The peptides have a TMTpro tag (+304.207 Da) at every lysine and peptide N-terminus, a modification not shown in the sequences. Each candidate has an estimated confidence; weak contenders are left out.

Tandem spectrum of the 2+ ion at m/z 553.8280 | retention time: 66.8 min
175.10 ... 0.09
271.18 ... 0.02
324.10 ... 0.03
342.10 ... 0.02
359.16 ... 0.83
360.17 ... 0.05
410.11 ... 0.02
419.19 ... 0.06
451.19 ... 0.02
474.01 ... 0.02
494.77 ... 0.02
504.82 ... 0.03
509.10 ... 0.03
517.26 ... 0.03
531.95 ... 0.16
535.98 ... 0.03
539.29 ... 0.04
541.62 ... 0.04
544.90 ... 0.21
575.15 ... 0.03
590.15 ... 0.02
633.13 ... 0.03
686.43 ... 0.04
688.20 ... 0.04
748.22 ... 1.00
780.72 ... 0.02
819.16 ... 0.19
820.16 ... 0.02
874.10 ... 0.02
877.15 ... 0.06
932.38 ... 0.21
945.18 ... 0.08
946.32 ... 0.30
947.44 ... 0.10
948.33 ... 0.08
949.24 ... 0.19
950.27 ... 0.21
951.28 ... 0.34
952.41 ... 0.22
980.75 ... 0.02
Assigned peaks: y1 = 175.10, y3 = 359.16, y4 = 474.01, y5 = 575.15, y6 = 688.20, b1 = 419.19, b2 = 531.95, b3 = 633.13, b4 = 748.22, b5 = 819.16, b6 = 932.38, y3-NH3 = 342.10, p-H2O 2+ = 544.90, y3 iso1 = 360.17, b5 iso1 = 820.16
Putative peptide: NITDAIR
Certainty: high
Mods: only the fixed ones; Elemental formula: C41[13C]7H84N12[15N]2O15; Theoretical neutral mass: 1105.6416 Da; Error: -0.1 ppm; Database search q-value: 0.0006; Measured neutral mass: 1105.641 Da; Order not shown by the fragments: none

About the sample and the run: The sample derives from Bacillus phage SPO1. Experimental condition: material: phage-infected cell lysate; extract: soluble protein after heat treatment (PISA); multiplexed conditions: buffer control, 3′3′-cGAMP 200 µM, 3′3′-cGG 200 µM; heat gradient 48–58 °C. Proteins were cut into peptides with trypsin. Instrument: Orbitrap Eclipse; fragmentation: CID. Fragments were measured at unit resolution, so match them within 0.5 m/z.